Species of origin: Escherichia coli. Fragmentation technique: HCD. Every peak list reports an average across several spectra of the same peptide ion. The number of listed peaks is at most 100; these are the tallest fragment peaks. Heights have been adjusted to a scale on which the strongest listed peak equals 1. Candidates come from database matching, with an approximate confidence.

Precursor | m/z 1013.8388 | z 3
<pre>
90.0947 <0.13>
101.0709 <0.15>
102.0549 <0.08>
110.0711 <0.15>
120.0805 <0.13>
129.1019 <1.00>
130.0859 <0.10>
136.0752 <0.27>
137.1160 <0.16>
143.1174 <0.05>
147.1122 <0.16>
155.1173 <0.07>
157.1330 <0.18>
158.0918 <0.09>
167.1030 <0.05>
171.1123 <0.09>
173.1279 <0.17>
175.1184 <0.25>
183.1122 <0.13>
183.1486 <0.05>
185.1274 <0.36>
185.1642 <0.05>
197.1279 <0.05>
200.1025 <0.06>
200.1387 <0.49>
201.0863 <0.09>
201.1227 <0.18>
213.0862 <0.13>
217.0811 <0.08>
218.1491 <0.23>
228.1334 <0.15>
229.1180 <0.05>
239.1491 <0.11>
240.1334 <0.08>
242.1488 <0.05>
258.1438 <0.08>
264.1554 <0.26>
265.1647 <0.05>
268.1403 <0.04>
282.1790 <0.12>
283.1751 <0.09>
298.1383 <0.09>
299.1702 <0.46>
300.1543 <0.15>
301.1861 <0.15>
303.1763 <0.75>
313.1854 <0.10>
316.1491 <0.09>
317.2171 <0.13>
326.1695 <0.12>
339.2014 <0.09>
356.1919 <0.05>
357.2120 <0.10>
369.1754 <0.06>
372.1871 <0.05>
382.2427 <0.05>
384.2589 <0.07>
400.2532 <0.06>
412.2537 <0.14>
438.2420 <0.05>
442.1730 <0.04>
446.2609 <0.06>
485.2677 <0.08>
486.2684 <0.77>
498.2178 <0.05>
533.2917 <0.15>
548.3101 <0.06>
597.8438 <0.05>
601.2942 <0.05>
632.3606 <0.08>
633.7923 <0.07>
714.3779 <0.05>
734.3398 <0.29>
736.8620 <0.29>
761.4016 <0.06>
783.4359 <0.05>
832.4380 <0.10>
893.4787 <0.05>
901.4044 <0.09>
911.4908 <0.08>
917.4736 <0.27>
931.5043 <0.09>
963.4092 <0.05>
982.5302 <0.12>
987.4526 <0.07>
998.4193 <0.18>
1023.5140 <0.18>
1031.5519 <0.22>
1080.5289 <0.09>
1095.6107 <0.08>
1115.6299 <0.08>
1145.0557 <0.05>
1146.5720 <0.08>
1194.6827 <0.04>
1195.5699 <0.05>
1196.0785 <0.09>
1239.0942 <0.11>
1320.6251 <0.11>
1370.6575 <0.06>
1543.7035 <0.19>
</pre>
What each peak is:
  175.1184 y1 +R
  303.1763 y3 +GA
  734.3398 y8
  963.4092 y10 +ND
  633.7923 y12++ +FR
  917.4736 y17++
  1023.5140 y19++ +PD
  1080.5289 y20++ +N
  1145.0557 y21++ +E
  1195.5699 y22++ +T
  1239.0942 y23++ +S
  1320.6251 y24++ +Y
  200.1387 b2 +AK
  301.1861 b3 +T
  400.2532 b4 +V
  158.0918 y1-NH3
  183.1122 b2-NH3
  283.1751 b3-H2O
  382.2427 b4-H2O
  326.1695 internal-PDL
  102.0549 immonium E
  120.0805 immonium F
  136.0752 immonium Y
  1196.0785 y22++ isotope
Best candidate: AKTVYSTENPDLLVLEFRNDTSAGDGAR
Estimated probability: 0.99
Theoretical neutral mass: 3038.4945 Da | Protein's organism: Escherichia coli | Residues the ladder does not order: A1-K2, P10-D11, L12-E16, F17-R18, N19-D20, T21-D25, G26-A27